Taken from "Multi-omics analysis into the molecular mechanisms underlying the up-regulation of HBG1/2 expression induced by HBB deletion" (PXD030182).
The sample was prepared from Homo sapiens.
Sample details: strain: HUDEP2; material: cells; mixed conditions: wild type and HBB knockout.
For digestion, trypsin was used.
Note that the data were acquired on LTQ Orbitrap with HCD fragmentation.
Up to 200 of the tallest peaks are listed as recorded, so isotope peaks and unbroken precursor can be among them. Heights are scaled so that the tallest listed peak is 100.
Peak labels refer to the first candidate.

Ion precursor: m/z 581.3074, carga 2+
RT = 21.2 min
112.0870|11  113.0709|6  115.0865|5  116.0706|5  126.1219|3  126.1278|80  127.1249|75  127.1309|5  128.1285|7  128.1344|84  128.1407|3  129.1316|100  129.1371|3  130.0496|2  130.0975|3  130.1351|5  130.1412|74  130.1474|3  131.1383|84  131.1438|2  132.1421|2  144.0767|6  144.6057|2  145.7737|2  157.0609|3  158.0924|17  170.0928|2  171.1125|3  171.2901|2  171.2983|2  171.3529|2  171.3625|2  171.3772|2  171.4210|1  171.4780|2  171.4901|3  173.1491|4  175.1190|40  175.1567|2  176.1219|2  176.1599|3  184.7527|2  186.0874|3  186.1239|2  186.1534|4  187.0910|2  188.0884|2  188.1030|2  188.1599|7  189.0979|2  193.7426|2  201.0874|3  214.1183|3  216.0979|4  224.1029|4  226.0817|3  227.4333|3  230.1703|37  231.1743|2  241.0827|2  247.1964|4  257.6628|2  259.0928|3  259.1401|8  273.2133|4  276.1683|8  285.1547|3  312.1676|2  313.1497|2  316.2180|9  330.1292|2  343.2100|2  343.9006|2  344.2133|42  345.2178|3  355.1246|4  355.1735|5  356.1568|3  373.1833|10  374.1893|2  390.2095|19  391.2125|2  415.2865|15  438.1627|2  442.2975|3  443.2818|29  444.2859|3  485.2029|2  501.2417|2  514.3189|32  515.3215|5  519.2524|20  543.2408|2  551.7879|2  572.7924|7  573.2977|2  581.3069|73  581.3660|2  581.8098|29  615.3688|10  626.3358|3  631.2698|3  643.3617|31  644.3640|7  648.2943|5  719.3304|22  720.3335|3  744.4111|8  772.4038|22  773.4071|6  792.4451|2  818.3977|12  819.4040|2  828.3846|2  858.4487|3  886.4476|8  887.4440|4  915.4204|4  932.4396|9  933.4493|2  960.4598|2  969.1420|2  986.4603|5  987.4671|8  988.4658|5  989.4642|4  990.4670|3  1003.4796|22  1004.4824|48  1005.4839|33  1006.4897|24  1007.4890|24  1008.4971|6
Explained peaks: 175.1190 is y1 | 276.1683 is y2 | 390.2095 is y3 | 519.2524 is y4 | 648.2943 is y5 | 719.3304 is y6 | 818.3977 is y7 | 344.2133 is b1 | 443.2818 is b2 | 514.3189 is b3 | 643.3617 is b4 | 772.4038 is b5 | 886.4476 is b6 | 158.0924 is y1-NH3 | 259.1401 is y2-NH3 | 373.1833 is y3-NH3 | 501.2417 is y4-H2O | 631.2698 is y5-NH3 | 626.3358 is b4-NH3 | 316.2180 is a1 | 415.2865 is a2 | 615.3688 is a4 | 744.4111 is a5 | 858.4487 is a6 | 572.7924 is precursor-NH3 2+ | 581.3069 is precursor 2+ | 171.1125 is int. VA | 188.1030 is int. NT-CO | 201.0874 is int. AE | 216.0979 is int. NT | 241.0827 is int. EE-H2O | 259.0928 is int. EE | 330.1292 is int. AEE | 112.0870 is Imm-R-NH3 | 230.1703 is cleaved tag | 126.1219 is tag reporter | 126.1278 is tag reporter | 127.1249 is tag reporter | 127.1309 is tag reporter | 128.1285 is tag reporter | 128.1344 is tag reporter | 128.1407 is tag reporter | 129.1316 is tag reporter | 129.1371 is tag reporter | 130.1351 is tag reporter | 130.1412 is tag reporter | 130.1474 is tag reporter | 131.1383 is tag reporter | 131.1438 is tag reporter | 132.1421 is tag reporter iso1 | 176.1219 is y1 iso1 | 231.1743 is cleaved tag iso1 | 345.2178 is b1 iso1 | 374.1893 is y3-NH3 iso1 | 391.2125 is y3 iso1 | 444.2859 is b2 iso1 | 515.3215 is b3 iso1 | 573.2977 is precursor-NH3 2+ iso1 | 581.8098 is precursor 2+ iso1 | 644.3640 is b4 iso1 | 720.3335 is y6 iso1 | 773.4071 is b5 iso1 | 819.4040 is y7 iso1 | 887.4440 is b6 iso1
Candidate peptides:
1. [+229.1629]-NVAEENTR | confident, 99%
Chemical formula: C44[13C]4H81N14[15N]O18
Mass error: +1.2 ppm
Intensity explained: 76%
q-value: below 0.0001
Protein's organism: Homo sapiens
Measured neutral mass: 1160.600 Da